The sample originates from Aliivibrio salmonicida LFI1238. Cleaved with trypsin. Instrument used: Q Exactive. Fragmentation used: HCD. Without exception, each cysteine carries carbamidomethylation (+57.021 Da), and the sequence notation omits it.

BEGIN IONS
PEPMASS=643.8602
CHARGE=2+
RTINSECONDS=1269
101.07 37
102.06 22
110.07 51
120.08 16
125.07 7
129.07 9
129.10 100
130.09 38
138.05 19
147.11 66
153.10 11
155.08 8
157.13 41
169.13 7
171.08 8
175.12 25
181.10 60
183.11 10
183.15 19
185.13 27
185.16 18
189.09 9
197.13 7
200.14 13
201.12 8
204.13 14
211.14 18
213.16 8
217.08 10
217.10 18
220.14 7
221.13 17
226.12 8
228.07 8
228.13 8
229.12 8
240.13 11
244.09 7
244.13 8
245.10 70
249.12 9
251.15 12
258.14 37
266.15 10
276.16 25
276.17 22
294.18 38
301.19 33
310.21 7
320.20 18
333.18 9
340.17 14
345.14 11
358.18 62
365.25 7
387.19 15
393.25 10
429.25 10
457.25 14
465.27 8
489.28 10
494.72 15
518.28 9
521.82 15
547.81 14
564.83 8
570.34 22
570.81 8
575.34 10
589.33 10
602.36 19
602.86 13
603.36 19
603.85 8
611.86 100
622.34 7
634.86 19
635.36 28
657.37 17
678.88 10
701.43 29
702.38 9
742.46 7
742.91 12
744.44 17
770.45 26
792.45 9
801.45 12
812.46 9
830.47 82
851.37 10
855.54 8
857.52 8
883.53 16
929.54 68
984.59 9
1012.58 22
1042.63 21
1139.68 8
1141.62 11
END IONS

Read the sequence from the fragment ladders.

Precursor m/z = 643.8602, charge = 2+, neutral mass = 1285.706 Da.

y series, C-terminal residue first, counted from water plus a proton (19.018):
y1 147.11: +128.09 = K
y2 276.16: +129.05 = E
y3 333.18: +57.02 = G
y4 489.28: +156.10 = R
y5 602.36: +113.08 = L/I
y6 701.43: +99.07 = V
y7 830.47: +129.04 = E
y8 929.54: +99.07 = V
y9 1042.63: +113.09 = L/I
y10 1139.68: +97.05 = P
Interval from the last y ion to the full peptide (MH+): 147.03 = M(+15.99)

We read the b series from the N-terminus, starting from a proton (1.007):
b2 245.10: +244.09 = a gap that may be M(+15.99) + P (this step gives no order)
b3 358.18: +113.08 = L/I
b4 457.25: +99.07 = V

The spectrum matches M(+15.99)PLVEVIRGEK, whose calculated mass is 1285.706 Da. The ladders do not distinguish L from I.

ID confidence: 99%
Fragment annotation: imm(E) = 102.06 | y1-H2O = 129.10 | y1-NH3 = 130.09 | y1 = 147.11 | b2-CH4SO = 181.10 | a2 = 217.10 | b2 = 245.10 | y2-H2O = 258.14 | y2 = 276.16 | b3-CH4SO = 294.18 | internal-PLV = 310.21 | y3 = 333.18 | b3-H2O = 340.17 | b3 = 358.18 | b4-CH4SO = 393.25 | a4 = 429.25 | b4 = 457.25 | y8++ = 465.27 | y4 = 489.28 | y9++ = 521.82 | y10++ = 570.34 | b10++ = 570.81 | y5 = 602.36 | precursor-CH4SO++ = 611.86 | precursor-H2O++ = 634.86 | precursor-H2O++ M+1 = 635.36 | y6 = 701.43 | y7-H2O = 812.46 | y7 = 830.47 | y8 = 929.54 | y9 = 1042.63 | y10 = 1139.68